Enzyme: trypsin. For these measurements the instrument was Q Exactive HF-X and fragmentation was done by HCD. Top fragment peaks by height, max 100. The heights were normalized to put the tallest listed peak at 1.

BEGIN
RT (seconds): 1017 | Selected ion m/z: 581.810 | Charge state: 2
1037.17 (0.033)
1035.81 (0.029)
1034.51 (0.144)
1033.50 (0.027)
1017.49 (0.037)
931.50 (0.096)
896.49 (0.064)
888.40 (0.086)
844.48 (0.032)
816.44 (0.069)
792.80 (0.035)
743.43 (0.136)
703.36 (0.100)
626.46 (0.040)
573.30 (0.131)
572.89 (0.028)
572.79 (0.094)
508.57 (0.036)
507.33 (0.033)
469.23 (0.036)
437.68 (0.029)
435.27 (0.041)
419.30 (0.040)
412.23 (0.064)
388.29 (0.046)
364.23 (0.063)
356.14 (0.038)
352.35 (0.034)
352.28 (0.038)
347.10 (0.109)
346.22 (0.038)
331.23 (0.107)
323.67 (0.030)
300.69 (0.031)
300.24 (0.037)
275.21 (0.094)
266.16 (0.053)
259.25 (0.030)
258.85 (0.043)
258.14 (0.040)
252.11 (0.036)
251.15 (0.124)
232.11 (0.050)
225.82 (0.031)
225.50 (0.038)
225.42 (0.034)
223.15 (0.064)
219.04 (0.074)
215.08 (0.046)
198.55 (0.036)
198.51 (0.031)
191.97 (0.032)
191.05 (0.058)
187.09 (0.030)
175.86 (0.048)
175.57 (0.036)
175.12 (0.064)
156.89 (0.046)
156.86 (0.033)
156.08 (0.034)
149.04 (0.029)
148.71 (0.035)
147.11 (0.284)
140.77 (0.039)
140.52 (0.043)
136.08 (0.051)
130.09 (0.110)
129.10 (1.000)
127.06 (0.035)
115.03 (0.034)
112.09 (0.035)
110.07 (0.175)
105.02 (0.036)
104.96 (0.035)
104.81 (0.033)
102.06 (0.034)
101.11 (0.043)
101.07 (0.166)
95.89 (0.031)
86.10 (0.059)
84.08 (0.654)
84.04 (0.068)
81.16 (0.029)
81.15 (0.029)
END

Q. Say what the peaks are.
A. 147.11 (y1 +K), 275.21 (y2 +K), 388.29 (y3 +I), 743.43 (y6 +PEE), 844.48 (y7 +T), 931.50 (y8 +S), 1034.51 (y9 +C), 232.11 (b2 +KC), 888.40 (b8), 129.10 (y1-H2O), 130.09 (y1-NH3), 1017.49 (y9-NH3), 215.08 (b2-NH3), 101.11 (a1), 573.30 (precursor-NH3(2+)), 356.14 (int(PEE)), 469.23 (int(PEEI)), 84.04 (E-H2O immonium), 84.08 (K-NH3 immonium), 86.10 (L/I immonium), 102.06 (E immonium)

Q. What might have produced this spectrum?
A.
#1 KCSTPEEIKK: 99%

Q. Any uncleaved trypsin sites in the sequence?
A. 2, namely after K1 and K9.

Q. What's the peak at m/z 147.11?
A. m/z 147.11 is identified as y1, representing the last residue (K), charge 1+.

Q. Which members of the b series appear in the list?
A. b2 and b8.